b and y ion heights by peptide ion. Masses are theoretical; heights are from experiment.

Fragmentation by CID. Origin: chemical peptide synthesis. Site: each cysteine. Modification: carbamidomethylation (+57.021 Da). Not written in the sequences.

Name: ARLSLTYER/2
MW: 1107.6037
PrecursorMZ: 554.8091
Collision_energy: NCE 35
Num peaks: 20
175.119 437 y_1
228.146 229 b_2
271.176 16 b_5²⁺
304.162 52 y_2
321.700 10 b_6²⁺
341.182 90 y_5²⁺
341.230 90 b_3
403.232 18 b_7²⁺
428.262 56 b_4
441.240 20 y_7²⁺
467.225 160 y_3
519.291 114 y_8²⁺
541.346 167 b_5
568.273 245 y_4
642.393 220 b_6
681.357 167 y_5
768.389 436 y_6
805.457 259 b_7
881.473 643 y_7
934.499 999 b_8

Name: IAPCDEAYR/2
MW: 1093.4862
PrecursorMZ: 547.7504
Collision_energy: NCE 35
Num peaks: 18
175.119 1 y_1
185.128 12 b_2
282.181 1 b_3
327.148 1 y_5²⁺
338.182 2 y_2
409.219 3 y_3
442.212 2 b_4
455.690 999 y_7²⁺
491.208 15 y_8²⁺
538.262 9 y_4
557.239 3 b_5
653.289 4 y_5
686.281 2 b_6
757.319 1 b_7
813.320 3 y_6
910.372 83 y_7
920.382 2 b_8
981.409 2 y_8

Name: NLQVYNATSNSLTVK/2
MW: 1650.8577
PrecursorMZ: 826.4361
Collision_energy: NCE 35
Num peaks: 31
228.134 2 b_2
246.181 25 y_2
347.229 198 y_3
356.193 236 b_3
374.714 5 y_7²⁺
425.237 5 y_8²⁺
455.261 302 b_4
460.313 101 y_4
547.345 140 y_5
599.309 6 y_11²⁺
618.325 185 b_5
661.388 253 y_6
712.873 393 y_13²⁺
732.367 235 b_6
748.420 361 y_7
769.415 289 y_14²⁺
803.405 293 b_7
849.468 538 y_8
904.452 116 b_8
920.505 355 y_9
991.484 51 b_9
1034.548 539 y_10
1105.527 145 b_10
1192.559 160 b_11
1197.611 999 y_11
1296.679 502 y_12
1305.643 193 b_12
1406.691 151 b_13
1424.738 91 y_13
1505.759 297 b_14
1537.822 3 y_14

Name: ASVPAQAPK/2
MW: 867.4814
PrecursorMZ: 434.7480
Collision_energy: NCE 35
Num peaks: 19
147.113 3 y_1
159.076 18 b_2
222.134 3 y_4²⁺
244.166 17 y_2
257.653 4 y_5²⁺
258.145 72 b_3
306.179 301 y_6²⁺
315.203 18 y_3
355.713 297 y_7²⁺
399.229 6 y_8²⁺
426.235 114 b_5
443.261 6 y_4
514.298 15 y_5
554.293 7 b_6
611.351 999 y_6
625.330 9 b_7
710.420 47 y_7
722.383 2 b_8
797.452 2 y_8

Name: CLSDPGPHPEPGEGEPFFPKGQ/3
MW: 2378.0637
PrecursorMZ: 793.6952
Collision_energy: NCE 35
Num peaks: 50
274.122 47 b_2
332.193 7 y_3
361.154 35 b_3
362.195 10 y_6²⁺
410.721 148 y_7²⁺
429.246 91 y_4
432.687 4 b_8²⁺
475.243 7 y_8²⁺
476.181 165 b_4
481.213 1 b_9²⁺
503.753 2 y_9²⁺
545.735 13 b_10²⁺
568.275 6 y_10²⁺
573.234 10 b_5
576.314 61 y_5
622.772 3 b_12²⁺
630.255 42 b_6
645.312 95 y_12²⁺
687.293 50 b_13²⁺
715.804 16 b_14²⁺
723.382 38 y_6
727.308 13 b_7
758.359 49 y_14²⁺
780.325 251 b_15²⁺
820.435 261 y_7
828.852 11 b_16²⁺
864.367 20 b_8
875.415 24 y_16²⁺
902.386 33 b_17²⁺
903.926 25 y_17²⁺
949.478 7 y_8
952.452 999 y_18²⁺
961.420 3 b_9
975.920 38 b_18²⁺
1006.499 38 y_9
1053.482 289 y_20²⁺
1088.494 13 b_20²⁺
1090.462 32 b_10
1110.024 4 y_21²⁺
1135.542 4 y_10
1187.515 1 b_11
1192.563 5 y_11
1244.536 2 b_12
1289.616 16 y_12
1373.579 3 b_13
1418.659 2 y_13
1430.600 1 b_14
1515.711 5 y_14
1559.643 39 b_15
1950.833 2 b_18

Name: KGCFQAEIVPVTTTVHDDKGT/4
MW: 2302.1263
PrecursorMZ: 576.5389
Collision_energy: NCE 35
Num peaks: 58
177.087 1 y_2
186.124 1 b_2
247.115 1 b_4²⁺
268.122 2 y_5²⁺
305.182 2 y_3
311.144 12 b_5²⁺
325.158 2 y_9³⁺
346.663 13 b_6²⁺
358.840 1 y_10³⁺
386.185 3 y_7²⁺
411.184 46 b_7²⁺
420.209 4 y_4
436.709 6 y_8²⁺
457.237 99 y_13³⁺
487.233 14 y_9²⁺
493.223 19 b_4
494.931 27 y_14³⁺
517.260 284 b_9²⁺
535.236 11 y_5
537.757 42 y_10²⁺
537.946 16 y_15³⁺
561.625 25 y_16³⁺
565.787 45 b_10²⁺
587.291 12 y_11²⁺
590.307 3 b_16³⁺
604.311 7 y_17³⁺
615.321 5 b_11²⁺
621.281 21 b_5
628.649 6 b_17³⁺
635.817 999 y_12²⁺
653.334 8 y_18³⁺
665.845 8 b_12²⁺
666.991 7 b_18³⁺
672.295 9 y_6
685.352 177 y_13²⁺
692.318 27 b_6
706.677 7 y_19³⁺
709.690 4 b_19³⁺
716.369 5 b_13²⁺
725.684 8 y_20³⁺
728.697 11 b_20³⁺
741.894 155 y_14²⁺
771.363 5 y_7
806.415 49 y_15²⁺
816.427 3 b_15²⁺
821.361 76 b_7
841.933 28 y_16²⁺
872.411 2 y_8
934.445 168 b_8
942.470 1 b_17²⁺
973.458 1 y_9
979.497 1 y_18²⁺
1033.514 75 b_9
1059.512 1 y_19²⁺
1074.506 1 y_10
1092.541 1 b_20²⁺
1173.575 1 y_11
1270.627 1 y_12

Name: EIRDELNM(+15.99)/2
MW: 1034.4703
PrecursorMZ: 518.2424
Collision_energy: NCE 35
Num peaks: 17
166.053 484 y_1
243.134 52 b_2
257.635 3 b_4²⁺
280.096 892 y_2
322.156 1 b_5²⁺
378.698 7 b_6²⁺
393.180 269 y_3
397.179 55 y_6²⁺
399.235 170 b_3
435.719 40 b_7²⁺
514.262 4 b_4
637.250 134 y_5
643.305 208 b_5
756.389 996 b_6
793.351 287 y_6
870.432 999 b_7
906.435 65 y_7

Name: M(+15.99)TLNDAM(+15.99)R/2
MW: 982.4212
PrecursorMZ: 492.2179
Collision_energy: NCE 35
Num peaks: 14
175.119 234 y_1
249.090 587 b_2
322.154 168 y_2
362.174 568 b_3
368.176 119 y_6²⁺
393.191 366 y_3
476.217 245 b_4
508.218 347 y_4
591.244 188 b_5
622.261 999 y_5
662.281 20 b_6
735.345 770 y_6
809.317 194 b_7
836.393 202 y_7

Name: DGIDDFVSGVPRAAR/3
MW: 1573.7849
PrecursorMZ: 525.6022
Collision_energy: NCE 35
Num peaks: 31
159.100 1 y_3²⁺
173.056 5 b_2
175.119 2 y_1
237.151 1 y_4²⁺
246.156 1 y_2
285.677 79 y_5²⁺
286.140 79 b_3
317.193 1 y_3
335.211 21 y_6²⁺
363.722 40 y_7²⁺
401.167 28 b_4
407.238 101 y_8²⁺
456.772 97 y_9²⁺
473.294 1 y_4
516.194 14 b_5
530.307 11 y_10²⁺
570.347 2 y_5
587.820 103 y_11²⁺
629.807 2 b_12²⁺
645.333 999 y_12²⁺
663.262 11 b_6
665.325 1 b_13²⁺
669.415 1 y_6
700.844 2 b_14²⁺
701.875 28 y_13²⁺
726.437 3 y_7
762.330 11 b_7
813.469 2 y_8
849.362 4 b_8
906.384 2 b_9
1005.452 3 b_10

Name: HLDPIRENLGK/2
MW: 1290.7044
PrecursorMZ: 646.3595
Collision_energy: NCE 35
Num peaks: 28
204.134 18 y_2
251.150 267 b_2
280.656 1 y_5²⁺
288.661 1 b_5²⁺
317.218 17 y_3
358.706 4 y_6²⁺
366.177 378 b_3
415.248 8 y_7²⁺
431.233 25 b_7²⁺
431.261 25 y_4
463.775 91 y_8²⁺
488.254 38 b_8²⁺
521.288 25 y_9²⁺
544.796 58 b_9²⁺
560.304 28 y_5
573.307 127 b_10²⁺
576.314 17 b_5
577.830 142 y_10²⁺
716.405 24 y_6
732.415 23 b_6
829.489 10 y_7
861.458 36 b_7
926.542 999 y_8
975.501 32 b_8
1041.569 500 y_9
1088.585 65 b_9
1145.606 39 b_10
1154.653 67 y_10